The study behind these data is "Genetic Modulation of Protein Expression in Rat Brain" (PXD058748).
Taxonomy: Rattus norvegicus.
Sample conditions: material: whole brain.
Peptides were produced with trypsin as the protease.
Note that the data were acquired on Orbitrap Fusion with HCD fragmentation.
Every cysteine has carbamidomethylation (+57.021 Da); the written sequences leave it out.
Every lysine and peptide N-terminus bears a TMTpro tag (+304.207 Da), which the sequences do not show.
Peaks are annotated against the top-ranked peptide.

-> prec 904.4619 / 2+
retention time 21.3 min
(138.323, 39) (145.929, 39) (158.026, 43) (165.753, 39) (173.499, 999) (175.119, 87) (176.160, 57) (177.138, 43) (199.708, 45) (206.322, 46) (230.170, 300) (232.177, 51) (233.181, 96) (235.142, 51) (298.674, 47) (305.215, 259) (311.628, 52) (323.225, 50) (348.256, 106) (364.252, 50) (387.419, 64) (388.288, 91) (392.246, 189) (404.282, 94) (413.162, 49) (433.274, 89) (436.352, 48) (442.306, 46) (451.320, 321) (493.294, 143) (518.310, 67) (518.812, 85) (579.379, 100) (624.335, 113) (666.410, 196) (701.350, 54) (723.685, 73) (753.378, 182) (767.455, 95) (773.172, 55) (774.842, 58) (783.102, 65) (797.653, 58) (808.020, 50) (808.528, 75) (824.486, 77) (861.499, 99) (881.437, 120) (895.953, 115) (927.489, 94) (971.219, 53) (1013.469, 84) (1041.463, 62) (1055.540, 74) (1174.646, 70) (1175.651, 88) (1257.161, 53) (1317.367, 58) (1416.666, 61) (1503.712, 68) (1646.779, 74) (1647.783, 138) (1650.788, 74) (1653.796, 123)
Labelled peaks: 305.22 whole tag, 364.25 a1, 392.25 b1, 451.32 y1, 493.29 b2, 579.38 y2, 624.34 b3, 666.41 y3, 753.38 b4, 767.46 y4, 881.44 b5, 895.95 p-NH3²⁺, 927.49 y5, 1013.47 a6, 1041.46 b6, 1055.54 y6, 1416.67 y9
Peptide: STMEQCTSQK
P(correct): 99%
Lower-ranked matches: none
Modifications: only the fixed ones
Precursor error: -0.5 ppm
Share of listed intensity explained: 35%
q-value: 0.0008
Order not shown by the fragments: none